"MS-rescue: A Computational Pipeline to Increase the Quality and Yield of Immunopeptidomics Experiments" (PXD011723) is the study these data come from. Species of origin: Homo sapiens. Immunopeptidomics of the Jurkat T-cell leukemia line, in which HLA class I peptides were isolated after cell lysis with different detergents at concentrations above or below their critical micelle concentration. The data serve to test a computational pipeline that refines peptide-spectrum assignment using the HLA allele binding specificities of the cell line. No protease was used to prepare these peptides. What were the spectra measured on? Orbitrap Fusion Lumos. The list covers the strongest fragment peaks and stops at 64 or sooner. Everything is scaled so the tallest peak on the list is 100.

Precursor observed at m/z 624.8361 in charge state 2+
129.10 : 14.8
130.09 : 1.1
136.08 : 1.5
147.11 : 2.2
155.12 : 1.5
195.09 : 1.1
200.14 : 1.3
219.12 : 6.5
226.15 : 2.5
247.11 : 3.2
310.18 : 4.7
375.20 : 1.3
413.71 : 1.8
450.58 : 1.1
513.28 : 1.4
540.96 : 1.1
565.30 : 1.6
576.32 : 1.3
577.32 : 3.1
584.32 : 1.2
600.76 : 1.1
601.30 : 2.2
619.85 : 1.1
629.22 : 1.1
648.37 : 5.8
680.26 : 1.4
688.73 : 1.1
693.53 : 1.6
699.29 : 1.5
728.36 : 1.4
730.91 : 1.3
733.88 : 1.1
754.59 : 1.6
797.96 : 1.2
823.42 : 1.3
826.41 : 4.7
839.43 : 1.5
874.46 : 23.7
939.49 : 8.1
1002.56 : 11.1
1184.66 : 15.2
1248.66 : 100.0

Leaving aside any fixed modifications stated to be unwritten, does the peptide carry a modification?
Yes, it bears oxidation on M1.

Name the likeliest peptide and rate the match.
  M[+15.9949]VKPEPQIYK - 0.99

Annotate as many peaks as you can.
[(129.10, "y1-H2O+"), (130.09, "y1-NH3+"), (136.08, "imm Y"), (147.11, "y1+"), (219.12, "a2+"), (247.11, "b2+"), (310.18, "y2+"), (375.20, "b3+"), (413.71, "b7++"), (565.30, "internal PEPQI"), (601.30, "b5+"), (648.37, "y5+"), (728.36, "internal PEPQIY"), (826.41, "b7+"), (874.46, "y7+"), (939.49, "b8+"), (1002.56, "y8+"), (1248.66, "p+")]

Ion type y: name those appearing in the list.
y1, y2, y5, y7 and y8.

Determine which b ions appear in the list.
b2, b3, b5, b7 and b8.

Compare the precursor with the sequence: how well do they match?
Error -0.6 ppm vs. calculated m/z 624.8365.

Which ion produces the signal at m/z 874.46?
m/z 874.46 corresponds to y7+, i.e. the last 7 residues (PEPQIYK), charge 1+.